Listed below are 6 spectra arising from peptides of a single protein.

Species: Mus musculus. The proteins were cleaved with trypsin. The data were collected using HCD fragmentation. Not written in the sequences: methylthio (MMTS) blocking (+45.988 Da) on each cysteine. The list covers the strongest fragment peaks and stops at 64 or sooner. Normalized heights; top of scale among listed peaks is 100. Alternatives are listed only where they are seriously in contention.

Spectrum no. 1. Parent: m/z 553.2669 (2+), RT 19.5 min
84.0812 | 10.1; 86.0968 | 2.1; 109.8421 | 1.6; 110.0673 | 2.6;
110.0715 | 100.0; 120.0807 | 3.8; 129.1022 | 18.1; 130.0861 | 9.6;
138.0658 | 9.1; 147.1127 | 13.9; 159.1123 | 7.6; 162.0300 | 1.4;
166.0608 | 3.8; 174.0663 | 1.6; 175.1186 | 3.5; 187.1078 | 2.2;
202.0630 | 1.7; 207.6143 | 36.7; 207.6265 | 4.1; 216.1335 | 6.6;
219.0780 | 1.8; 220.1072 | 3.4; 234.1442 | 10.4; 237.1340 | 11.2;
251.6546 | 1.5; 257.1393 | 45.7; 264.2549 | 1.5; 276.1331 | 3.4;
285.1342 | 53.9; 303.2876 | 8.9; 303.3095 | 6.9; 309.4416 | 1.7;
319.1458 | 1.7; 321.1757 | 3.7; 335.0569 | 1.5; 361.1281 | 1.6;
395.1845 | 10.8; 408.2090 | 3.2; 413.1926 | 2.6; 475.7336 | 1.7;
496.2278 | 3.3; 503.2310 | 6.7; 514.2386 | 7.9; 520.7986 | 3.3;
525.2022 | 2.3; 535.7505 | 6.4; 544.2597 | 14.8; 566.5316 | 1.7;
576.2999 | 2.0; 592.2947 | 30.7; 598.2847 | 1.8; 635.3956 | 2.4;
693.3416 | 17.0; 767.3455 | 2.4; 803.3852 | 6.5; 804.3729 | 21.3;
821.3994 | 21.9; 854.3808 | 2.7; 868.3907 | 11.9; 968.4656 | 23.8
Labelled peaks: 84.0812 [immonium K-NH3], 110.0715 [immonium H], 120.0807 [immonium F], 129.1022 [y1-H2O], 130.0861 [y1-NH3], 147.1127 [y1], 216.1335 [y2-H2O], 234.1442 [y2], 257.1393 [a2], 276.1331 [internal FQ], 285.1342 [b2], 321.1757 [y3], 395.1845 [b3-H2O], 408.2090 [y4], 413.1926 [b3], 475.7336 [y9-H2O++], 496.2278 [b4-H2O], 514.2386 [b4], 544.2597 [parent-H2O++], 592.2947 [y6], 693.3416 [y7], 767.3455 [b7-H2O], 803.3852 [y8-H2O], 804.3729 [y8-NH3], 821.3994 [y8], 854.3808 [b8-H2O], 968.4656 [y9]
Best hit: HFQTPSSSSK
Probability correct: 99%

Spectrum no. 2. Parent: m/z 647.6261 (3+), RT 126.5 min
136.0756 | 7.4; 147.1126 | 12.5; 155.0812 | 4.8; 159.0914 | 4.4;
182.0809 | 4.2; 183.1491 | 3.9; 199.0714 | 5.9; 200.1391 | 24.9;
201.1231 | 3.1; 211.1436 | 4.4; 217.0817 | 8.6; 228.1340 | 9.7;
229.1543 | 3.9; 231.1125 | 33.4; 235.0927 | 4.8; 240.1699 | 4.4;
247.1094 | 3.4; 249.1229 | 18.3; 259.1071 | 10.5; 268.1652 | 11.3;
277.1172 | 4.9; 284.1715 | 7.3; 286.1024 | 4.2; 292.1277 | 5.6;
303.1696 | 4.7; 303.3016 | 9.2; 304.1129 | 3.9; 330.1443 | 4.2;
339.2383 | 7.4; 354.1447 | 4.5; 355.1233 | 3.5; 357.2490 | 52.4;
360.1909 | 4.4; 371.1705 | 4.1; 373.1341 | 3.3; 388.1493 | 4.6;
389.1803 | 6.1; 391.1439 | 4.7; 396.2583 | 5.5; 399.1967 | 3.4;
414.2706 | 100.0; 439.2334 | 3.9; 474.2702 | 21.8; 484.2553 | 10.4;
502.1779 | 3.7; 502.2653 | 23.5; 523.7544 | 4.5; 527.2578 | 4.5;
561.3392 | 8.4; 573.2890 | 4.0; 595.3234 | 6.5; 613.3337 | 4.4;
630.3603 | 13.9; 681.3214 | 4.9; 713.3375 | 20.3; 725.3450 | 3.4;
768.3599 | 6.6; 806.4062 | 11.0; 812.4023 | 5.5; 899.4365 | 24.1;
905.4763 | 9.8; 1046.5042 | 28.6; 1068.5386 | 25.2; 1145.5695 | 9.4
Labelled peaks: 147.1126 [y1], 159.0914 [immonium W], 249.1229 [a2], 259.1071 [b2-H2O], 277.1172 [b2], 284.1715 [y2], 286.1024 [internal ESS-H2O], 304.1129 [internal ESS], 388.1493 [b3-H2O], 391.1439 [internal ESSS], 399.1967 [y3], 523.7544 [y8++], 527.2578 [y4], 573.2890 [y9++], 681.3214 [y11++], 713.3375 [y5], 768.3599 [y13++], 812.4023 [y6], 899.4365 [y7], 1046.5042 [y8], 1145.5695 [y9]
Best hit: EFESSSEVFSVWQDHK
Probability correct: 99%

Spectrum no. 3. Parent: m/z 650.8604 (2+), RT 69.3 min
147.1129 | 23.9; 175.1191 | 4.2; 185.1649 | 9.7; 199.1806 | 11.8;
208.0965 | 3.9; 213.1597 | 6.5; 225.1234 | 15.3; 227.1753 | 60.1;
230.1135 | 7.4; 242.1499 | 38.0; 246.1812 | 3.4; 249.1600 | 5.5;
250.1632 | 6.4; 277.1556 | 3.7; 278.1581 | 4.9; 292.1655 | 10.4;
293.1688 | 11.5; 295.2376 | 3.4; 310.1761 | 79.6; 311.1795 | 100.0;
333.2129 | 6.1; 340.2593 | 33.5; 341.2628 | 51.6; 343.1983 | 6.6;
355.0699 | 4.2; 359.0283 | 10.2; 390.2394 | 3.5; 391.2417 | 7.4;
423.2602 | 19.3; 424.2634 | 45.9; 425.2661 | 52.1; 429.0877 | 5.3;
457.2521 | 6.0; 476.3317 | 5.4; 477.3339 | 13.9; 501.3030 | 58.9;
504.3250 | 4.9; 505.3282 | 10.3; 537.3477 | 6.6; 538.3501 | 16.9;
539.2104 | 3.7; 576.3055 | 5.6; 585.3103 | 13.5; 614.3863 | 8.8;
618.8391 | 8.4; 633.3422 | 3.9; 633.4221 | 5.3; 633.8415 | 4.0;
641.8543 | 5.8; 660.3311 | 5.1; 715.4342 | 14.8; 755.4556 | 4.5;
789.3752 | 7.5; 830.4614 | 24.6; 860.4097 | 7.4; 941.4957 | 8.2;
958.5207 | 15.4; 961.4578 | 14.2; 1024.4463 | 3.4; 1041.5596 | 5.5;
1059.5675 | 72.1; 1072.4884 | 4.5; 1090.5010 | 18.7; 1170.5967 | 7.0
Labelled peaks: 147.1129 [y1], 225.1234 [b2-NH3], 242.1499 [b2], 246.1812 [y2], 333.2129 [y3], 343.1983 [b3], 501.3030 [y5], 585.3103 [y11-H2O++], 614.3863 [y6], 641.8543 [parent-H2O++], 715.4342 [y7], 830.4614 [y8], 941.4957 [y9-NH3], 958.5207 [y9], 1041.5596 [y10-H2O], 1059.5675 [y10], 1170.5967 [y11-NH3]
Best hit: IQTQDTLPASVK
Probability correct: 99%

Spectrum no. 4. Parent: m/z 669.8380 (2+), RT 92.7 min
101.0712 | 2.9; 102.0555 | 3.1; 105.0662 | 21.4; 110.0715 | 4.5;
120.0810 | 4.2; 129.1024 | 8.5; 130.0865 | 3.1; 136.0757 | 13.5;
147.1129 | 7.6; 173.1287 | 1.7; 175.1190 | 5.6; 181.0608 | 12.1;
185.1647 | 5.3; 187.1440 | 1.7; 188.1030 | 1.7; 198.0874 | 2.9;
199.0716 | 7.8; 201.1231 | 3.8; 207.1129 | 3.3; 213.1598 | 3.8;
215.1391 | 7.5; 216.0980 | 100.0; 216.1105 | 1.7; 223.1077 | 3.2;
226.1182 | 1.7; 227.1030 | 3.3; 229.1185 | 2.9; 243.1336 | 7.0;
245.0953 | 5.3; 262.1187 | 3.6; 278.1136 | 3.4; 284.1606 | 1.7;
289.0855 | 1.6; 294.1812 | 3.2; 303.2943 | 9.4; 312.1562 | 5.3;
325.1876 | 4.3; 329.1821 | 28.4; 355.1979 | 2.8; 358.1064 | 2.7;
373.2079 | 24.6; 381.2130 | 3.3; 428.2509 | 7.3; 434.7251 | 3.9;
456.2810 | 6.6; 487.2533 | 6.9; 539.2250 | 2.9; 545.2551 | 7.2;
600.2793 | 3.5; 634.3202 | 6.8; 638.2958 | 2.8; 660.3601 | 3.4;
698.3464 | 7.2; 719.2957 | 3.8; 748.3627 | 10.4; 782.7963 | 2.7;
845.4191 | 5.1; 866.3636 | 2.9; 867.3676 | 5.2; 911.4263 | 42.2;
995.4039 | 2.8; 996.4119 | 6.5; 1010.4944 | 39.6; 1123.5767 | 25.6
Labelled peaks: 101.0712 [immonium Q], 102.0555 [immonium E], 120.0810 [immonium F], 129.1024 [y1-H2O], 130.0865 [y1-NH3], 136.0757 [immonium Y], 147.1129 [y1], 185.1647 [internal IV-CO], 188.1030 [a2], 198.0874 [b2-H2O], 199.0716 [b2-NH3], 213.1598 [internal IV], 216.0980 [b2], 227.1030 [internal PE], 262.1187 [internal NF], 278.1136 [internal YN], 312.1562 [b3-NH3], 329.1821 [b3], 355.1979 [y3-H2O], 373.2079 [y3], 428.2509 [b4], 487.2533 [y4], 539.2250 [internal YNFN], 634.3202 [y5], 748.3627 [y6], 911.4263 [y7], 1010.4944 [y8], 1123.5767 [y9]
Best hit: SQIVYNFNPEK
Probability correct: 99%

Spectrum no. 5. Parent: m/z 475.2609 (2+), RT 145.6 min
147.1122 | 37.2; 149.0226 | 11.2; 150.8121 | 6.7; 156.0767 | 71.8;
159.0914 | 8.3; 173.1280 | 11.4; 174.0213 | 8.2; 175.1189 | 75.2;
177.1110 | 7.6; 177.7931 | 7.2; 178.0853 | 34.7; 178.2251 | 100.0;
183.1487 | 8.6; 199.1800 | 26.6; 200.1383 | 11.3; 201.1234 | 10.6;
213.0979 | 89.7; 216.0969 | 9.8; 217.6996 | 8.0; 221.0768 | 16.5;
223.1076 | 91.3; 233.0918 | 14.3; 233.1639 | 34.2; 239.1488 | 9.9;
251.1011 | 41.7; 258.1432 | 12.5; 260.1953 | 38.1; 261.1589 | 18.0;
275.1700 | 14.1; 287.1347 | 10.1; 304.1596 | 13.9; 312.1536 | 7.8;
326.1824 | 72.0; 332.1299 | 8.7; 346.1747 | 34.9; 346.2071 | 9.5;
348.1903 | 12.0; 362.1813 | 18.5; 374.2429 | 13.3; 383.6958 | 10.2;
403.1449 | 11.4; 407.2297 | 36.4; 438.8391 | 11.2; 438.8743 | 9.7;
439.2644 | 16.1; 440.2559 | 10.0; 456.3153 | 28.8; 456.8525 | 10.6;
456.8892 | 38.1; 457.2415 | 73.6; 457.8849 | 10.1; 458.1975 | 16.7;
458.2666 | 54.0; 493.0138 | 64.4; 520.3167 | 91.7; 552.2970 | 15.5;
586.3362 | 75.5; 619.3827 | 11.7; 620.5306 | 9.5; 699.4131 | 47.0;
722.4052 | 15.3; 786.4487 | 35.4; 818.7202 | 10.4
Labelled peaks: 156.0767 [y1], 213.0979 [y2], 223.1076 [a2], 233.0918 [b2-H2O], 251.1011 [b2], 326.1824 [y3], 346.1747 [b3-H2O], 348.1903 [internal SLF], 374.2429 [internal LFI], 439.2644 [y4], 586.3362 [y5], 699.4131 [y6], 786.4487 [y7]
Best hit: YSLFILGH
Probability correct: 99%

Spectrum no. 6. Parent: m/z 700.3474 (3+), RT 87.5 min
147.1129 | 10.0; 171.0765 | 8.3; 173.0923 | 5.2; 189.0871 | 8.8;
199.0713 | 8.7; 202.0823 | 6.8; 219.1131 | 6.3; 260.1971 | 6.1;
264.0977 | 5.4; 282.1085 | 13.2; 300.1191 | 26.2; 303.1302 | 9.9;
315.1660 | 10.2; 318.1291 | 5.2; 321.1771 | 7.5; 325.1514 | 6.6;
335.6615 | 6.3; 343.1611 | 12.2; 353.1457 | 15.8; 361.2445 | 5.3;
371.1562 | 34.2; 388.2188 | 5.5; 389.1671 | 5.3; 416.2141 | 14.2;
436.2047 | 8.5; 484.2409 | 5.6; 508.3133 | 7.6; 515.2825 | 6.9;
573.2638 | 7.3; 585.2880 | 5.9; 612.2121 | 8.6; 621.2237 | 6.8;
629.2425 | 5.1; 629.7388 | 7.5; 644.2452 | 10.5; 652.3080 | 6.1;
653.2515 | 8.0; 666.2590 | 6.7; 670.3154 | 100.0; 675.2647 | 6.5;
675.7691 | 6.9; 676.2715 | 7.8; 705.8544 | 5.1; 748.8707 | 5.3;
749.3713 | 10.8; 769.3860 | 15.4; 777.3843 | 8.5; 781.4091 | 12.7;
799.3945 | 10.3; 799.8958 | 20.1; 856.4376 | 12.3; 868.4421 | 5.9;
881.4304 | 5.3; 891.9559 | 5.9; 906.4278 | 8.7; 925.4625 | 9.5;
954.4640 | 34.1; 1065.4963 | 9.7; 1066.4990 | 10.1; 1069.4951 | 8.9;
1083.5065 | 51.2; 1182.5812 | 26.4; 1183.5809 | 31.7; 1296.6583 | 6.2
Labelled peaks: 147.1129 [y1], 173.0923 [internal TA], 189.0871 [a2], 199.0713 [b2-H2O], 202.0823 [internal SN], 300.1191 [b3-H2O], 303.1302 [internal TSN], 315.1660 [internal SNL], 318.1291 [b3], 321.1771 [y3], 335.6615 [y6++], 371.1562 [b4-H2O], 389.1671 [b4], 416.2141 [internal LTSN], 436.2047 [y4], 484.2409 [b5-H2O], 573.2638 [y5], 585.2880 [b6-H2O], 652.3080 [y6-H2O], 670.3154 [y6], 748.8707 [y14++], 769.3860 [y7], 799.3945 [y15++], 954.4640 [y9], 1065.4963 [y10-H2O], 1066.4990 [y10-H2O M+1], 1083.5065 [y10], 1182.5812 [y11], 1183.5809 [y11 M+1]
Best hit: ESTALTSNLVEGQVPHDSSK
Probability correct: 99%

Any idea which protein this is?
Probable helicase senataxin (Setx, A2AKX3).